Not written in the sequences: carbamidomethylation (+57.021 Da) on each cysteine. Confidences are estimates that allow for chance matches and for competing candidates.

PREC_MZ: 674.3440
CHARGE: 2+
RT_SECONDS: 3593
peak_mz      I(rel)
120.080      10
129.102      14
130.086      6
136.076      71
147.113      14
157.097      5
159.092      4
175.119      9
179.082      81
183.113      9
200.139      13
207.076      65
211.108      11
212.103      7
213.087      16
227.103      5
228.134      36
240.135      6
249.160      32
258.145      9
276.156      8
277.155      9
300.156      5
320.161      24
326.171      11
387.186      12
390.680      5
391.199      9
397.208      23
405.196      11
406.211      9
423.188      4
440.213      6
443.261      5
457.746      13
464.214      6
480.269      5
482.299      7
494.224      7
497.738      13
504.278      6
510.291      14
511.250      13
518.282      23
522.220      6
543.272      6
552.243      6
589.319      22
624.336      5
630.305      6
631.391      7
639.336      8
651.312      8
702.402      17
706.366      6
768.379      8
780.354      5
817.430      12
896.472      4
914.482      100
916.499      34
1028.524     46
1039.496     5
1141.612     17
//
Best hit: (carb)-YINPDLALEEK, probability 99%
Chemical formula: C60H94N14O21
Calculated monoisotopic mass: 1346.6718 Da
Error: +1.2 ppm
Species: Homo sapiens
Measured neutral mass: 1346.673 Da
Fragment ions:
147.113 y1
276.156 y2
405.196 y3
518.282 y4
589.319 y5
702.402 y6
817.430 y7
914.482 y8
457.746 y8^2+
1028.524 y9
1141.612 y10
207.076 b1
320.161 b2
129.102 y1-H2O
130.086 y1-NH3
258.145 y2-H2O
387.186 y3-H2O
896.472 y8-H2O
179.082 a1
406.211 a3
200.139 int IN-CO
212.103 int NP
213.087 int PD
228.134 int IN
300.156 int DLA
326.171 int PDL
397.208 int PDLA
440.213 int INPD
510.291 int PDLAL
639.336 int PDLALE
136.076 imm Y

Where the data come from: organism=Homo sapiens. Conditions of this sample: clinical group: histologically normal; time: adult; material: CD4+ T cells; extract: basic reversed-phase peptide fractionation; method: basic reversed-phase fractionation, LTQ Orbitrap Elite; fraction: 15. Acquired with HCD fragmentation.